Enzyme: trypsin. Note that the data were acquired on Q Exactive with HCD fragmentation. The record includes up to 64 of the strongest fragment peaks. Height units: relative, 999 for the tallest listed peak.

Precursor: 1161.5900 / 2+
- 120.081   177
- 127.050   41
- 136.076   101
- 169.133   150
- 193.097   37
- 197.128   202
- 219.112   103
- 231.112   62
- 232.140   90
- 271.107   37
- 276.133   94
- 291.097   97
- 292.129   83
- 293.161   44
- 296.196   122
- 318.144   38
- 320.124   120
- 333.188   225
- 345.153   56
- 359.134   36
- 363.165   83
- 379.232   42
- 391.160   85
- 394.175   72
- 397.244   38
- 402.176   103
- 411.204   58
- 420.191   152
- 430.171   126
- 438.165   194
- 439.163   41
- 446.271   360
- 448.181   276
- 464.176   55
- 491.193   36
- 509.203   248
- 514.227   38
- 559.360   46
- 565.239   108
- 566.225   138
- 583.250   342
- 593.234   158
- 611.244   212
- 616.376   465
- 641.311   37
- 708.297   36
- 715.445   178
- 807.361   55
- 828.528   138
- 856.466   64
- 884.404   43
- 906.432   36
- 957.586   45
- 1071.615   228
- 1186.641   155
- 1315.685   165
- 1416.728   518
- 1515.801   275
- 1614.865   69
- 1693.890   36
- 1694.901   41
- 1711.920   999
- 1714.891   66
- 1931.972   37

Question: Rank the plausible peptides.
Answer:
- N(+0.98)GFAGYPVVTEDNELVGIITGR | 98%

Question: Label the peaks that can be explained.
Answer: Imm-F at 120.081, Imm-Y at 136.076, internal PV-CO at 169.133, internal PV at 197.128, internal FA at 219.112, y2 at 232.140, internal GFA at 276.133, a3 at 292.129, internal PVV at 296.196, internal GYP at 318.144, b3 at 320.124, y3 at 333.188, a4 at 363.165, b4 at 391.160, internal PVVT at 397.244, b5-H2O at 430.171, y4 at 446.271, b5 at 448.181, y5 at 559.360, a6 at 583.250, b6-H2O at 593.234, b6 at 611.244, y6 at 616.376, internal PVVTED at 641.311, b7 at 708.297, y7 at 715.445, b8 at 807.361, y8 at 828.528, y16++ at 856.466, b9 at 906.432, y10 at 1071.615, y11 at 1186.641, y12 at 1315.685, y13 at 1416.728, y14 at 1515.801, y15 at 1614.865, y16-NH3 at 1694.901, y16 at 1711.920

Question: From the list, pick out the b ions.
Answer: b3, b4, b5, b6, b7, b8 and b9.

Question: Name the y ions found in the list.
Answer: y2, y3, y4, y5, y6, y7, y8, y10, y11, y12, y13, y14, y15 and y16.